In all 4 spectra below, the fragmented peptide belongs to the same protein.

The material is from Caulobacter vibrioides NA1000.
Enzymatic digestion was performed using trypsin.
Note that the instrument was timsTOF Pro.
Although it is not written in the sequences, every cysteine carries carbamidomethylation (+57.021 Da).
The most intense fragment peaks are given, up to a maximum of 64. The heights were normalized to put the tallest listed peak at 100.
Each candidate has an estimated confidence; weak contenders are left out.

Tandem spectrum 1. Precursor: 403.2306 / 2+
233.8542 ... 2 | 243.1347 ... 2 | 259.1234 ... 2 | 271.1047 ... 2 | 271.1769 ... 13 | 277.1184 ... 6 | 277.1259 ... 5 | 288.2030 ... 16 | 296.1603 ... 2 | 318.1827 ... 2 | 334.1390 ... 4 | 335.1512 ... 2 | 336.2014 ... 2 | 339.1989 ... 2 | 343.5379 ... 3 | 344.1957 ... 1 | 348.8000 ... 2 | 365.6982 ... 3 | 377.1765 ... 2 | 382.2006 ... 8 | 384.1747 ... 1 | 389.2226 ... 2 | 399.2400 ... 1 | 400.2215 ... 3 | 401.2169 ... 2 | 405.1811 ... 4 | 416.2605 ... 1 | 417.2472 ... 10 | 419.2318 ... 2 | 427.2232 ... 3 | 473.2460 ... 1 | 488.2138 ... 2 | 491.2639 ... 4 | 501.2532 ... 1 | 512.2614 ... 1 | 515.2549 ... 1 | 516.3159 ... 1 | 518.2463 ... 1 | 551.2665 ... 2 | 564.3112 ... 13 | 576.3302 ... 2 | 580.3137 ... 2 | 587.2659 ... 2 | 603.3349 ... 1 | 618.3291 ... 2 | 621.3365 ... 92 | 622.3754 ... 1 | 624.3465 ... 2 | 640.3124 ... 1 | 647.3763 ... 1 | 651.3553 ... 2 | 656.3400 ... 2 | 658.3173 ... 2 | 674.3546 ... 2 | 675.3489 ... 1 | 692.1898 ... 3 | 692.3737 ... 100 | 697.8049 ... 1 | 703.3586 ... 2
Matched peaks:
| m/z | ion |
|---|---|
| 288.2030 | y2+ |
| 417.2472 | y3+ |
| 564.3112 | y4+ |
| 621.3365 | y5+ |
| 692.3737 | y6+ |
| 389.2226 | b4+ |
| 271.1769 | y2-NH3+ |
| 399.2400 | y3-H2O+ |
| 400.2215 | y3-NH3+ |
| 674.3546 | y6-H2O+ |
| 675.3489 | y6-NH3+ |
| 243.1347 | internal-EL |
| 277.1184 | internal-FE |
| 334.1390 | internal-GFE |
Peptide candidates: {"IAGFELR": "very high, 99%"}

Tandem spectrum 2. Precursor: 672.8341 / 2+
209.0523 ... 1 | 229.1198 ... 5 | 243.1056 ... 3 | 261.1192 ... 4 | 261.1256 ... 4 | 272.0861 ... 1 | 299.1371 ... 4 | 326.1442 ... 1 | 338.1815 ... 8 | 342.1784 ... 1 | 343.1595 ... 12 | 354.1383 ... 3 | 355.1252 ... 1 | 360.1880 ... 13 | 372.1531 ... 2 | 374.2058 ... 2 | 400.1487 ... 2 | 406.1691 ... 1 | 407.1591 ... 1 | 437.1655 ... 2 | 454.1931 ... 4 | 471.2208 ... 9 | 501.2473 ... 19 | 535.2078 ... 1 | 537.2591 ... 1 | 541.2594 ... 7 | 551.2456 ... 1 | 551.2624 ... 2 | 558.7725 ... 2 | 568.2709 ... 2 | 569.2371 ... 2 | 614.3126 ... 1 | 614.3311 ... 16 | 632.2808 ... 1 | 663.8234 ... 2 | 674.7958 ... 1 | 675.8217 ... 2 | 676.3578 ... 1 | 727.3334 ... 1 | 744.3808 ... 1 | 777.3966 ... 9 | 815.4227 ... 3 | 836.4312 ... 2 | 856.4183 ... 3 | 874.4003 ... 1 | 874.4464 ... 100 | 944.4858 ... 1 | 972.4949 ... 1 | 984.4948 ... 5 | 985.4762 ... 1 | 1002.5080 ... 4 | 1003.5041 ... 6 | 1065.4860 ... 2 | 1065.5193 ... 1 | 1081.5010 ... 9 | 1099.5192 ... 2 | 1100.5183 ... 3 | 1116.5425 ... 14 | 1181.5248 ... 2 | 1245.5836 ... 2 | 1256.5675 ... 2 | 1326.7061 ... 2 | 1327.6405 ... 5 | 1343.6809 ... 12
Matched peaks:
| m/z | ion |
|---|---|
| 338.1815 | y2+ |
| 501.2473 | y3+ |
| 614.3311 | y4+ |
| 777.3966 | y5+ |
| 874.4464 | y6+ |
| 1002.5080 | y7+ |
| 1116.5425 | y8+ |
| 558.7725 | y8++ |
| 1245.5836 | y9+ |
| 229.1198 | b2+ |
| 343.1595 | b3+ |
| 471.2208 | b4+ |
| 568.2709 | b5+ |
| 985.4762 | y7-NH3+ |
| 1099.5192 | y8-NH3+ |
| 454.1931 | b4-NH3+ |
| 551.2456 | b5-NH3+ |
| 663.8234 | prec-H2O++ |
| 261.1256 | internal-PY |
| 354.1383 | internal-ENQ-H2O |
| 372.1531 | internal-ENQ |
| 374.2058 | internal-PYI |
Peptide candidates: {"VENQPYIYYR": "very high, 99%"}

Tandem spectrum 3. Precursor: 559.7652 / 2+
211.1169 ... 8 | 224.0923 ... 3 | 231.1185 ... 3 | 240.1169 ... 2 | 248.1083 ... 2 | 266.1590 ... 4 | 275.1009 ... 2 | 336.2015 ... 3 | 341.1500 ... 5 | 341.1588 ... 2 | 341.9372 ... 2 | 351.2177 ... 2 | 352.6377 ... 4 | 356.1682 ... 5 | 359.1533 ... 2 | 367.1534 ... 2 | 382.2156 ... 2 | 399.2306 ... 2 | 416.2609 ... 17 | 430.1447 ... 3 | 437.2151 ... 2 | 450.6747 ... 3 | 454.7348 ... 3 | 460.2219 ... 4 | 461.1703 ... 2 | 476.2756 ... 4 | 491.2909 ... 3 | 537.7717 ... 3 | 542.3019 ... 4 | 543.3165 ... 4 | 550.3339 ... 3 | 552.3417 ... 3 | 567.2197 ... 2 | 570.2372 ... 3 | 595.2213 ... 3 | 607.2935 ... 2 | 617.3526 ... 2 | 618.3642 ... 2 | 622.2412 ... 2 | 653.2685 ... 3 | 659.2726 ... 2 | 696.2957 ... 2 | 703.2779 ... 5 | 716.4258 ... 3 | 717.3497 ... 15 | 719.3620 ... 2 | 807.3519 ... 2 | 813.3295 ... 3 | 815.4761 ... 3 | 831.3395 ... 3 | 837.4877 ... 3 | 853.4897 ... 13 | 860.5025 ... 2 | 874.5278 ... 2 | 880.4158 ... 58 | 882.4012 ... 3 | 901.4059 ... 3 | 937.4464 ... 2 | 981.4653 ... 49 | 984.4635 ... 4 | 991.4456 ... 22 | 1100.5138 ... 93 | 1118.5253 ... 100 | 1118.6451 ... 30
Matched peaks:
| m/z | ion |
|---|---|
| 416.2609 | y3+ |
| 717.3497 | y6+ |
| 880.4158 | y7+ |
| 981.4653 | y8+ |
| 703.2779 | b6+ |
| 831.3395 | b7+ |
| 399.2306 | y3-NH3+ |
| 570.2372 | b5-H2O+ |
| 813.3295 | b7-H2O+ |
| 211.1169 | a2+ |
| 1118.5253 | prec+ |
Peptide candidates: {"HTYGEDQIR": "very high, 99%"}

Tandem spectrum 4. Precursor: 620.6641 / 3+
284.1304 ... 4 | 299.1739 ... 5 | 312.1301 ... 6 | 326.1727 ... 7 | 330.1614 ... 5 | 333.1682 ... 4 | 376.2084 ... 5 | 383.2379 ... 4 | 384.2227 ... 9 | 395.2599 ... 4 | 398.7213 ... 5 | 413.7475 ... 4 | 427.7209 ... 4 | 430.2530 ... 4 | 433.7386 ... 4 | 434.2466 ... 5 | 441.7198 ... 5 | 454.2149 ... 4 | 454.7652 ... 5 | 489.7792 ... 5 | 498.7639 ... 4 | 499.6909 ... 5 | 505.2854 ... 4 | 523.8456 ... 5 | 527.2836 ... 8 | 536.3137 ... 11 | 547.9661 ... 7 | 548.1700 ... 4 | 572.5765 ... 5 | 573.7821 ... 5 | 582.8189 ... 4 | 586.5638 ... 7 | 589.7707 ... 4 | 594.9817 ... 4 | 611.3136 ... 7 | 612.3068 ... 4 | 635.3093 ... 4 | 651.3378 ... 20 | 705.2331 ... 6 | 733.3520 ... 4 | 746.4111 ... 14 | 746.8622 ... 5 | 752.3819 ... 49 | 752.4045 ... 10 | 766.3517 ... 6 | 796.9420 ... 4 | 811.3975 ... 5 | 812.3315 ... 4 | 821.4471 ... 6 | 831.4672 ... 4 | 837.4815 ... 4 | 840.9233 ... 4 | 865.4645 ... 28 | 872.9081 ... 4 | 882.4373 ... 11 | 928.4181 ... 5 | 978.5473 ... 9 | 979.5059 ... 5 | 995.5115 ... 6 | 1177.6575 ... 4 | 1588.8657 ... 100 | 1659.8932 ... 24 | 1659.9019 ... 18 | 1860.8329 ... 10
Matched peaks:
| m/z | ion |
|---|---|
| 536.3137 | y4+ |
| 651.3378 | y5+ |
| 326.1727 | y5++ |
| 752.3819 | y6+ |
| 865.4645 | y7+ |
| 978.5473 | y8+ |
| 489.7792 | y8++ |
| 1177.6575 | y10+ |
| 746.4111 | y13++ |
| 1588.8657 | y14+ |
| 1659.8932 | y15+ |
| 811.3975 | b8+ |
| 882.4373 | b9+ |
| 441.7198 | b9++ |
| 995.5115 | b10+ |
| 821.4471 | y15-H2O++ |
| 333.1682 | b7-H2O++ |
| 611.3136 | internal-PADKQA |
Peptide candidates: {"AEAPADKQALITDLFEK": "very high, 99%"}

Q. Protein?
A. Aminopeptidase N (CCNA_03680, A0A0H3CCT8).

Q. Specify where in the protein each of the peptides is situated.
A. IAGFELR (5-11), HTYGEDQIR (971-979), VENQPYIYYR (1006-1015), AEAPADKQALITDLFEK (1063-1079).

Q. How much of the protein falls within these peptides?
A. 4% (43 of 1195 residues).